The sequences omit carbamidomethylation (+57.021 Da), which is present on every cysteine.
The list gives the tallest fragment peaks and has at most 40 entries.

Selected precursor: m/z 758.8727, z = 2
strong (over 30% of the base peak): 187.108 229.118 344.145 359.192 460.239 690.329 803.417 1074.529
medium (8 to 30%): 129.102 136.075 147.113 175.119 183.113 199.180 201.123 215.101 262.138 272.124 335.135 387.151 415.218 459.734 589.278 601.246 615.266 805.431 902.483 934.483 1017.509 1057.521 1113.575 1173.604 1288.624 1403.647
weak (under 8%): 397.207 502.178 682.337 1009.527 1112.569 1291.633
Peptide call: IDDVGDVLSE[Methyl]TPDK, moderate, 75%
Neutral mass: 1515.731 Da
Explained peaks:
| m/z | ion |
|---|---|
| 129.102 | y1-H2O |
| 147.113 | y1 |
| 187.108 | internal-DV-CO |
| 201.123 | a2 |
| 215.101 | internal-DV |
| 229.118 | b2 |
| 262.138 | y2 |
| 272.124 | internal-DVG |
| 344.145 | b3 |
| 359.192 | y3 |
| 387.151 | internal-DDVG |
| 415.218 | internal-DVLS |
| 460.239 | y4 |
| 615.266 | b6 |
| 690.329 | y6 |
| 803.417 | y7 |
| 902.483 | y8 |
| 1017.509 | y9 |
| 1074.529 | y10 |
| 1173.604 | y11 |
| 1288.624 | y12 |
| 1403.647 | y13 |

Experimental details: The proteins underwent trypsin digestion. Instrument | Q Exactive HF.